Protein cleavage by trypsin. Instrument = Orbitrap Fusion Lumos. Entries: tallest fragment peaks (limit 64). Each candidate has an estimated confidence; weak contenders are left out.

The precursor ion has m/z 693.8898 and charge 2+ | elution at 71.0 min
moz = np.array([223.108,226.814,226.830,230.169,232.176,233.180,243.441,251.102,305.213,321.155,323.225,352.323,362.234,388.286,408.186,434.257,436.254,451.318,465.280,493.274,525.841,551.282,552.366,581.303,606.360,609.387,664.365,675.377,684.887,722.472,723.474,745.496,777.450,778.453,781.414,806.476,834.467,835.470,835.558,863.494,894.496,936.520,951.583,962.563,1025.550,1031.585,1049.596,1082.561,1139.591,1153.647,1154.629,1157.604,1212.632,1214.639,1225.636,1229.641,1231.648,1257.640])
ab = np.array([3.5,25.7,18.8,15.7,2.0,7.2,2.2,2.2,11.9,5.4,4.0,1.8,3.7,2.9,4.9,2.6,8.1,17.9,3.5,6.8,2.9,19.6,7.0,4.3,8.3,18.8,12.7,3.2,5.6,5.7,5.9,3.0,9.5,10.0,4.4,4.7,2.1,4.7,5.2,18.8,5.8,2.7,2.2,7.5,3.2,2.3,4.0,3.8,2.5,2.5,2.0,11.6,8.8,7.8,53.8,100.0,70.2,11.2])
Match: (+304.21)-GMLSLGVSYR
Confidence in the match: 0.99
Molecular formula: C55[13C]7H104N14[15N]2O17S; Calculated mass: 1385.7662 Da; Backbone bonds with an ion: 7 of 9; Observed mass: 1385.765 Da; Termini: one end was not made by the enzyme
Peaks accounted for:
305.213: cleaved tag
321.155: y2-17
362.234: b1
408.186: y3-17
465.280: a2
493.274: b2
581.303: y5
606.360: b3
675.377: b4-18
684.887: precursor-18^2+
781.414: y7
806.476: b5
863.494: b6
894.496: y8
962.563: b7
1025.550: y9
1031.585: b8-18
1049.596: b8